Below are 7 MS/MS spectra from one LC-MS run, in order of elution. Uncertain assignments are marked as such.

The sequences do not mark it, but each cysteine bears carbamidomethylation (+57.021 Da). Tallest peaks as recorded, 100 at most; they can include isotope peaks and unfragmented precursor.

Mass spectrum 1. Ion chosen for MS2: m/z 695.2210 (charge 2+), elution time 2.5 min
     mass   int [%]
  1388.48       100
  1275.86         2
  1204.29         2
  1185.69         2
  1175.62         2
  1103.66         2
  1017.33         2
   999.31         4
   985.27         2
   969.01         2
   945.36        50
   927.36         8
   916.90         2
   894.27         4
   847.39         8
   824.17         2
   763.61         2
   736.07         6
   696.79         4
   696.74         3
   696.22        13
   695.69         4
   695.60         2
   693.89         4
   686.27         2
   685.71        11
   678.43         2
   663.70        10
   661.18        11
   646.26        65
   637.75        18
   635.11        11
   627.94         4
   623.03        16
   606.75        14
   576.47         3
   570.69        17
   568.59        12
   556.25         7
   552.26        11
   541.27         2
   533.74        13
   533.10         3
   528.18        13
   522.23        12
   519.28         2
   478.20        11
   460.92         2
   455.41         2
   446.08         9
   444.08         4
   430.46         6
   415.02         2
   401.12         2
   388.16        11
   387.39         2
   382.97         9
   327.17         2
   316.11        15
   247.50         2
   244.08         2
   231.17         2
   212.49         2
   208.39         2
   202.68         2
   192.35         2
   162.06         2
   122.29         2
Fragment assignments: -
Putative peptide: not identified

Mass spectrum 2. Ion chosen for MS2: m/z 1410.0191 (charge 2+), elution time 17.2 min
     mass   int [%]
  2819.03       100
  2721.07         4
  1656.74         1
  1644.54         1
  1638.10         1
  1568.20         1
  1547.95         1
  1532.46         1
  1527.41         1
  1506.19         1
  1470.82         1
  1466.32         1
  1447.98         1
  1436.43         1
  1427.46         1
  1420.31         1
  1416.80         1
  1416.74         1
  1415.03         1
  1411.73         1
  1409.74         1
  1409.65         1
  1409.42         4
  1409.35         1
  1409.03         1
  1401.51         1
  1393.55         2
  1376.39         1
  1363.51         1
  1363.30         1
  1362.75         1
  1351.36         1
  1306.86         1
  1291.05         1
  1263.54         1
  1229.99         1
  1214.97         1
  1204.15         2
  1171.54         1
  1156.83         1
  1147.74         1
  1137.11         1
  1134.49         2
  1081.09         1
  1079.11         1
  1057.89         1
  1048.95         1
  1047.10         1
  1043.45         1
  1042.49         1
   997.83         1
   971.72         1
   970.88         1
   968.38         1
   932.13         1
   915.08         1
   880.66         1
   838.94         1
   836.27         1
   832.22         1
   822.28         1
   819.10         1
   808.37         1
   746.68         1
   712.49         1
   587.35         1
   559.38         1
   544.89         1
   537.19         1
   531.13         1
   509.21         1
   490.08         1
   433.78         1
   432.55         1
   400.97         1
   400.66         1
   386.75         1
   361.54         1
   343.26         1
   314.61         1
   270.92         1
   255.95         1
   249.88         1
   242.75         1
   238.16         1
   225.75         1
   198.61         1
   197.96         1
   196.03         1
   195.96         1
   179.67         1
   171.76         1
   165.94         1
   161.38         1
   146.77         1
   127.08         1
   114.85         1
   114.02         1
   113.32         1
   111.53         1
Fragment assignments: parent at 2819.03, y_10 at 1134.49, y_21²⁺ at 1214.97, parent-NH3²⁺ at 1401.51, b_12 at 1427.46, y_11 at 1263.54, b_17-H2O²⁺ at 997.83
Putative peptide: TCEERPAEDGS(+79.97)DEEDPDSM(+15.99)EAPTR, probability 40%; or T(+79.97)CEERPAEDGSDEEDPDSM(+15.99)EAPTR, probability 10%; or TCEERPAEDGSDEEDPDS(+79.97)M(+15.99)EAPTR, probability 5%; or anything else, probability 45%

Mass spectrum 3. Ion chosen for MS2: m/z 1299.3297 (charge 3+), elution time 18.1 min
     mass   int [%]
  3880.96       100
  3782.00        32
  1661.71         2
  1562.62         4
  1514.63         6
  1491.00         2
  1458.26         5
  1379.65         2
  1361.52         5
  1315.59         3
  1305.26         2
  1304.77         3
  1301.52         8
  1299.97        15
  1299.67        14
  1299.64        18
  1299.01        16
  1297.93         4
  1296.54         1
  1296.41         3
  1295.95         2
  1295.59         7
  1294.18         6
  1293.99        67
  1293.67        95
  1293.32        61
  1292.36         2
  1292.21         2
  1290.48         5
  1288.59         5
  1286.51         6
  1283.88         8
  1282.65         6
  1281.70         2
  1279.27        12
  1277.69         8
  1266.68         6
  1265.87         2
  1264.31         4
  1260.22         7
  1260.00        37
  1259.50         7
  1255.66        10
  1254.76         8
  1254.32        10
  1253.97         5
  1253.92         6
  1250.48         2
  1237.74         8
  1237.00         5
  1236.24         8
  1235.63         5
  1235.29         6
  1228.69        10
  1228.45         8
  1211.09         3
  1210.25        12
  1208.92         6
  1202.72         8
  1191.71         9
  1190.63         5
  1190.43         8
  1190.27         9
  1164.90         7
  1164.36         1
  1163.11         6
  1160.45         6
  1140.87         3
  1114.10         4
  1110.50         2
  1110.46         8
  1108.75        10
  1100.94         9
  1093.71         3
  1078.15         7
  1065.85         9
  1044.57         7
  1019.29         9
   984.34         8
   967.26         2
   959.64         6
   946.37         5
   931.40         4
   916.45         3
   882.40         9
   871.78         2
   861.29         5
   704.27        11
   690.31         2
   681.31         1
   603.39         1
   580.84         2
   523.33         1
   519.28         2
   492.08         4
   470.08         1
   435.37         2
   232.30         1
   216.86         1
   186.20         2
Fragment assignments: -
Putative peptide: no confident match

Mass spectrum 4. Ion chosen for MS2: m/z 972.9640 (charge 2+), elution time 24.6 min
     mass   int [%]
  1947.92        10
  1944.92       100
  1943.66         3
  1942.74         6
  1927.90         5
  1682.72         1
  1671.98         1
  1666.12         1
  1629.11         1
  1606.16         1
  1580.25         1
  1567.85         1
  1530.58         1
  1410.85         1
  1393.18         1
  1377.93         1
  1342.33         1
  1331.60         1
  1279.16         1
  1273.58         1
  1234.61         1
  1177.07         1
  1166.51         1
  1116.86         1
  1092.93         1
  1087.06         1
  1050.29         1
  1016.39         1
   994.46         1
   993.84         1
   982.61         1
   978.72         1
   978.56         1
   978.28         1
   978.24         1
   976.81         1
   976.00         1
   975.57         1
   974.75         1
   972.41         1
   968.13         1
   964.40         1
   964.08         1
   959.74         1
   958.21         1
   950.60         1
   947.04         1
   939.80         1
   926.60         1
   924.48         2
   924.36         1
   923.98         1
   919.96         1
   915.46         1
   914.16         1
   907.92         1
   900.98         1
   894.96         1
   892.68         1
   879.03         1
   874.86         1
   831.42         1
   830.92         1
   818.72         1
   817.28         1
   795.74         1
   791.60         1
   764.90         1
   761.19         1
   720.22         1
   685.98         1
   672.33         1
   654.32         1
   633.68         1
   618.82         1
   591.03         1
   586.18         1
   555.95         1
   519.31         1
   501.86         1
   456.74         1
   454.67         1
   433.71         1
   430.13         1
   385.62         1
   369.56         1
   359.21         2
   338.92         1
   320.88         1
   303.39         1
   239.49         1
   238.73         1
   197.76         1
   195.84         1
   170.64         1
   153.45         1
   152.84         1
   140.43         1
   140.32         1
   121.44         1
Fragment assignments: parent at 1944.92, y_3 at 359.21, y_15-H3PO4²⁺ 13C at 831.42, y_11-H3PO4²⁺ at 618.82, y_15-H3PO4²⁺ at 830.92, parent-H3PO4²⁺ at 923.98, y_6 at 672.33, b_11 at 1273.58, y_6-H2O at 654.32
Putative peptide: SVPVNNLPERS(+79.97)PTDSPR, probability 85%; or anything else, probability 15%
Chemical formula: C78H130N25O31P

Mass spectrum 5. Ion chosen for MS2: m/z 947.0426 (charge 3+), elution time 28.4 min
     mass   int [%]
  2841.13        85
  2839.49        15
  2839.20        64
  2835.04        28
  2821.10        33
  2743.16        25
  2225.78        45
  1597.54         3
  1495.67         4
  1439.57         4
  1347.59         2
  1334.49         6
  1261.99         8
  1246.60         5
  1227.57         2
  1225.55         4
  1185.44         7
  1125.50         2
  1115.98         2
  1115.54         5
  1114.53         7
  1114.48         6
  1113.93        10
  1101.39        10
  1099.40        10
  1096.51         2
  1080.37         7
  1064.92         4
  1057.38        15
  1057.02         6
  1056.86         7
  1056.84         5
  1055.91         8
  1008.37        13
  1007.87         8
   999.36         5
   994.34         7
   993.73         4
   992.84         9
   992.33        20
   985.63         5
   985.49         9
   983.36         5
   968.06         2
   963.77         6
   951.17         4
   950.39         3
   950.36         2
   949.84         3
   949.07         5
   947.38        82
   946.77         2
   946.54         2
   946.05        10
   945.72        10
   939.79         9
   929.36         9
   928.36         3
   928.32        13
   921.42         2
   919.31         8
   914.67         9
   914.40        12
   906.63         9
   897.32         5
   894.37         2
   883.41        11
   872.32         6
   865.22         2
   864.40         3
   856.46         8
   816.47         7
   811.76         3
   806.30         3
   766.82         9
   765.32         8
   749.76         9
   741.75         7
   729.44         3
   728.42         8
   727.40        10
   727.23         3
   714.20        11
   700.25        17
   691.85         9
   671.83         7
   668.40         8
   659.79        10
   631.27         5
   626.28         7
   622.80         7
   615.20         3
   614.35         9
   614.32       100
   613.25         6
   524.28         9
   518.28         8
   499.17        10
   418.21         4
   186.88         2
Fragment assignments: y_5 at 614.32, b_18 at 2225.78, b_16²⁺ at 992.33, b_12-H3PO4²⁺ at 700.25, b_17-H3PO4²⁺ 13C at 1008.37, parent-H3PO4³⁺ at 914.40, y_6 at 727.40, y_8 at 985.49, b_16²⁺ 13C at 992.84, b_15-NH3²⁺ at 919.31, y_7 at 856.46, b_17-H3PO4²⁺ at 1007.87, b_17²⁺ at 1056.86, y_11²⁺ at 671.83, y_9 at 1114.53, b_8 at 999.36, y_9 13C at 1115.54, y_3 at 418.21, y_10-H2O at 1225.55, y_9-H2O at 1096.51
Putative peptide: S(+79.97)QTTTERDSDT(+79.97)DVEEEELPVENR, probability 25%; or S(+79.97)QTTTERDS(+79.97)DTDVEEEELPVENR, probability 25%; or SQTT(+79.97)TERDSDT(+79.97)DVEEEELPVENR, probability 5%; or S(+79.97)QTT(+79.97)TERDSDTDVEEEELPVENR, probability 5%; or anything else, probability 40%

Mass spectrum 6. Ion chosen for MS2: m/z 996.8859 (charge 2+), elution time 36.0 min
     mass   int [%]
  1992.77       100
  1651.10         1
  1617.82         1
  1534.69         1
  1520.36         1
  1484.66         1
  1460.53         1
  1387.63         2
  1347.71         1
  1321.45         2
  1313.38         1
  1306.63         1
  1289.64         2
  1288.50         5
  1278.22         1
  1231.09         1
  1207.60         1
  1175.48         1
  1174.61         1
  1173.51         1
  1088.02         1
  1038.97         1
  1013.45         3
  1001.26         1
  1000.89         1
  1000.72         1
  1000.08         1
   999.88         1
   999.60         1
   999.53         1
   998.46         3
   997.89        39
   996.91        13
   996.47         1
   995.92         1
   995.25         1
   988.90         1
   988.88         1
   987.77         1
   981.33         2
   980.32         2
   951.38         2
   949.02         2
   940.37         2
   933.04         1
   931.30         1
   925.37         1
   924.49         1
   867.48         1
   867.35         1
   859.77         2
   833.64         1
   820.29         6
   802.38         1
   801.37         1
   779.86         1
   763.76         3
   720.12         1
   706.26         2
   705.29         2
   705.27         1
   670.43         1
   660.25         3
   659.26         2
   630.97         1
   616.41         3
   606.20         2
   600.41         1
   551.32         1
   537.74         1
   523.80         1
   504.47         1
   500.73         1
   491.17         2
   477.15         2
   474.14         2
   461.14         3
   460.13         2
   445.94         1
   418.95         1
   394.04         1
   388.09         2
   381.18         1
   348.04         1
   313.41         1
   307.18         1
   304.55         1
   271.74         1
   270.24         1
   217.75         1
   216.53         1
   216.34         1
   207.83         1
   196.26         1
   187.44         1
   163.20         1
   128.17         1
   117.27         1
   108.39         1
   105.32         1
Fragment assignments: parent at 1992.77, b_7 at 820.29, y_10 at 1288.50, y_8 at 1013.45, b_5 at 606.20, b_11 at 1321.45, b_3 at 388.09, b_8 at 980.32, y_6 13C at 802.38, y_6 at 801.37, b_6 at 705.27
Putative peptide: SGY(+79.97)AFVDCPDEHWAMK, probability 85%; or S(+79.97)GYAFVDCPDEHWAMK, probability 5%
Chemical formula: C85H118N21O29PS2

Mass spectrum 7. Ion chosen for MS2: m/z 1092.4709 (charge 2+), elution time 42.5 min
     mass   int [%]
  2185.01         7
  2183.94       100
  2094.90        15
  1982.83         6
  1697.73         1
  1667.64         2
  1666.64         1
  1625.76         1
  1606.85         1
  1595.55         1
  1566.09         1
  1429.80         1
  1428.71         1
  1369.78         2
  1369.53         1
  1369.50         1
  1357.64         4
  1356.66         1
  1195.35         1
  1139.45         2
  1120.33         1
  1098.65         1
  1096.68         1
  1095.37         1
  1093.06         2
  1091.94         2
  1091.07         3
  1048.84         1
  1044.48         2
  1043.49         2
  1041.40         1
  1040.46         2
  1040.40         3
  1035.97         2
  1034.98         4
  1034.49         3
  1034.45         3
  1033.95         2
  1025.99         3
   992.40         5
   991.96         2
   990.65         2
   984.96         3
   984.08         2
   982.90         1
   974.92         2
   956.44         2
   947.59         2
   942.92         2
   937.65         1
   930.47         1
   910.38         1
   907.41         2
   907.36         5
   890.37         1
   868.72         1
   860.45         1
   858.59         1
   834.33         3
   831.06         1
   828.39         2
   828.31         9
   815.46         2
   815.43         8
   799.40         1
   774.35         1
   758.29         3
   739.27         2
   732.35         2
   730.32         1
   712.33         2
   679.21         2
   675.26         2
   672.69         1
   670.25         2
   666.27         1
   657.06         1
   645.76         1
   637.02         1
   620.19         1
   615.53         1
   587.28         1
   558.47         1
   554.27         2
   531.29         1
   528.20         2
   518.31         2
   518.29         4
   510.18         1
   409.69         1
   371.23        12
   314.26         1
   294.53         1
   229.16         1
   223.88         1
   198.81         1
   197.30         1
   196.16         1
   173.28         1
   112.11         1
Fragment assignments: parent at 2183.94, b_20 at 2094.90, y_4 at 371.23, b_8 at 828.31, y_8 at 815.43, b_17²⁺ at 907.36, y_5 at 518.29, b_10 at 1040.40, b_6 at 670.25, b_7-H2O at 739.27, parent-H3PO4²⁺ at 1043.49, b_11 at 1139.45, b_16 13C at 1667.64, b_19-NH3²⁺ at 982.90, y_13 at 1356.66, b_13 at 1369.53, y_9 at 930.47, b_10 13C at 1041.40, b_16 at 1666.64
Putative peptide: TDKS(+79.97)SASAPDVDDPEAFPALA, probability 35%; or TDKSS(+79.97)ASAPDVDDPEAFPALA, probability 30%; or T(+79.97)DKSSASAPDVDDPEAFPALA, probability 15%; or TDKSSAS(+79.97)APDVDDPEAFPALA, probability 5%

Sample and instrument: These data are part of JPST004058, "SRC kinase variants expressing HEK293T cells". Sample: Homo sapiens. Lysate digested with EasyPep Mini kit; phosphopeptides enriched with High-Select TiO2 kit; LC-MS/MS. The proteins underwent trypsin digestion.